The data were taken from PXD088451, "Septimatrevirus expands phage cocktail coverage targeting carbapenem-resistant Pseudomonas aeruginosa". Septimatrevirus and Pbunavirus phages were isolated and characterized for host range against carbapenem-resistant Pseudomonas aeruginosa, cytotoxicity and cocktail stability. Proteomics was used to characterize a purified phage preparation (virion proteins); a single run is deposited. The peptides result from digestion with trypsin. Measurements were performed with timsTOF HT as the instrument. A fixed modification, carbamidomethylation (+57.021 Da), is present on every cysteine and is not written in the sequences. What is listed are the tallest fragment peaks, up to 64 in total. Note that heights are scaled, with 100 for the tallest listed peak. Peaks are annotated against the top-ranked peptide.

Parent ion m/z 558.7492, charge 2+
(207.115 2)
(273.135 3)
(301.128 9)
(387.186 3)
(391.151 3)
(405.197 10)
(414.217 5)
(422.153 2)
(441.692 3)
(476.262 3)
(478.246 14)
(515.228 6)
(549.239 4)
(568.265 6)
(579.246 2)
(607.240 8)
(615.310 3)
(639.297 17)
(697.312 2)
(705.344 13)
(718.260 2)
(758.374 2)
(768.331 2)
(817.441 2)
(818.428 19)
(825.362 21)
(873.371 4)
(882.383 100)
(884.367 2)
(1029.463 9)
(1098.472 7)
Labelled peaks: 405.197 y3 | 568.265 y4 | 639.297 y5 | 768.331 y6 | 825.362 y7 | 882.383 y8 | 441.692 y8++ | 1029.463 y9 | 515.228 y9++ | 549.239 b6 | 387.186 y3-H2O | 207.115 a2 | 422.153 int YEE
Suggested sequence: SFGGEAYEEK
Match confidence: 99%
Chemical formula: C49H69N11O19 | Monoisotopic mass: 1115.4771 Da | Precursor mass error: +6.0 ppm | Explained intensity: 65% | Bonds covered: 7 of 9 | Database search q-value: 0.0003